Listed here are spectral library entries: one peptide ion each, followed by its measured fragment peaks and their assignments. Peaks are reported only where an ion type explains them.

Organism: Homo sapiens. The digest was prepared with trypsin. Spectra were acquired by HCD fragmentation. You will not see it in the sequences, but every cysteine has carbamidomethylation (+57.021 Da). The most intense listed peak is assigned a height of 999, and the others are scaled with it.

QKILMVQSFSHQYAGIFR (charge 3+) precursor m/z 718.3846
110.071 119 Imm-H
120.081 153 b2-H2O++
175.119 173 y1
199.180 82 IL-CO internal
217.136 84 LM-CO internal
227.175 157 IL internal
228.134 120 VQ internal
239.150 773 b2-H2O
240.134 679 b2-NH3
245.132 118 LM internal
257.159 88 b2
322.187 140 y2
352.233 148 b3-H2O
353.217 522 b3-NH3
358.214 101 ILM internal
370.244 338 b3
465.319 63 b4-H2O
466.302 254 b4-NH3
492.292 239 y4
496.258 218 y8++
539.772 83 y9++
563.330 306 y5
597.343 125 b5-NH3
613.309 86 y10++
656.825 231 y11++
705.374 77 b12-H2O++
705.865 95 b12-NH3++
711.851 181 y12-H2O++
712.373 999 parent-H2O+++
720.852 274 y12++
726.392 591 y6
770.388 639 y13++
827.397 75 y14-NH3++
835.908 801 y14++
854.450 589 y7
892.451 811 y15++
910.509 67 b8-H2O
948.993 665 y16++
991.509 295 y8
1078.542 403 y9
1225.611 154 y10
1312.644 349 y11
1440.690 171 y12
1539.763 64 y13
Match confidence: firm